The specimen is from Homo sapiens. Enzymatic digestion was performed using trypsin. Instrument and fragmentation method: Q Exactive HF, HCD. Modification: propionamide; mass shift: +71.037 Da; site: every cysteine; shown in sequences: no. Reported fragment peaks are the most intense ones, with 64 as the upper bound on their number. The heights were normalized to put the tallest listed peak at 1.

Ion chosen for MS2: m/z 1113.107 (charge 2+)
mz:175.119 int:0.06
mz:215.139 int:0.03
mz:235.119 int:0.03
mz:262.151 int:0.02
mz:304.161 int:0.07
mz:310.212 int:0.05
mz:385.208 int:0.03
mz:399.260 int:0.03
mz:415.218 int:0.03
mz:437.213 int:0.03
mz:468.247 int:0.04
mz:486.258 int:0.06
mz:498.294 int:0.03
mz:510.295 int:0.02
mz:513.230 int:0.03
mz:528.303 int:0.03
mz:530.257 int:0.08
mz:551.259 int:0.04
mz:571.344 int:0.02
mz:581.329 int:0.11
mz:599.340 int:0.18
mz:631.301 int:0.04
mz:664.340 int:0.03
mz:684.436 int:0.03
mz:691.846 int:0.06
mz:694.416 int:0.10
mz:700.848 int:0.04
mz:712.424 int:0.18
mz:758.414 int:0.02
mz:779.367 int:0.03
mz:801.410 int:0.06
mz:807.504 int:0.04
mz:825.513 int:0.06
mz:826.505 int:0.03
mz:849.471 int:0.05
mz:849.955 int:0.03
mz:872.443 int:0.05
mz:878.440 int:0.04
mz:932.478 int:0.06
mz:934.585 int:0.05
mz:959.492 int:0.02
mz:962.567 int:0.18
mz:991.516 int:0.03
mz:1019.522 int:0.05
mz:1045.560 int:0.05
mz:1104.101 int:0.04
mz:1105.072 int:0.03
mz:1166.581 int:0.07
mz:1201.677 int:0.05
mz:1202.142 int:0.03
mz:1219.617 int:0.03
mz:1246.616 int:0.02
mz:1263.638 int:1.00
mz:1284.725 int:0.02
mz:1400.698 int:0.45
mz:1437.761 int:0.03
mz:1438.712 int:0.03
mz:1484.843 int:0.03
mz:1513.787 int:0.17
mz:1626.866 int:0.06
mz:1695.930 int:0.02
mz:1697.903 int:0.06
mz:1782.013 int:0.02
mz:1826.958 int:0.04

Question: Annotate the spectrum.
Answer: 175.119 [y1 +R], 304.161 [y2 +E], 530.257 [y4 +PE], 631.301 [y5 +T], 801.410 [y7 +GL], 872.443 [y8 +A], 1019.522 [y9 +F], 1166.581 [y10 +F], 1263.638 [y11 +P], 1400.698 [y12 +H], 700.848 [y12^2], 1513.787 [y13 +L], 1626.866 [y14 +L], 1697.903 [y15 +A], 1826.958 [y16 +E], 215.139 [b2 +IT], 399.260 [b4 +LA], 528.303 [b5 +E], 599.340 [b6 +A], 712.424 [b7 +L], 825.513 [b8 +L], 962.567 [b9 +H], 513.230 [y4-NH3], 1246.616 [y11-NH3], 691.846 [y12-H2O^2], 310.212 [b3-H2O], 510.295 [b5-H2O], 581.329 [b6-H2O], 694.416 [b7-H2O], 807.504 [b8-H2O], 571.344 [a6], 1104.101 [precursor-H2O^2], 235.119 [internal-HP], 385.208 [internal-LAEA], 415.218 [internal-TLAE]

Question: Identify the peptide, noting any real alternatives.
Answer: {"ITLAEALLHPFFAGLTPEER": "99%"}

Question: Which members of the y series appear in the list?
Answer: y1, y2, y4, y5, y7, y8, y9, y10, y11, y12, y13, y14, y15 and y16.

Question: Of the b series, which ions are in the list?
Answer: b2, b4, b5, b6, b7, b8 and b9.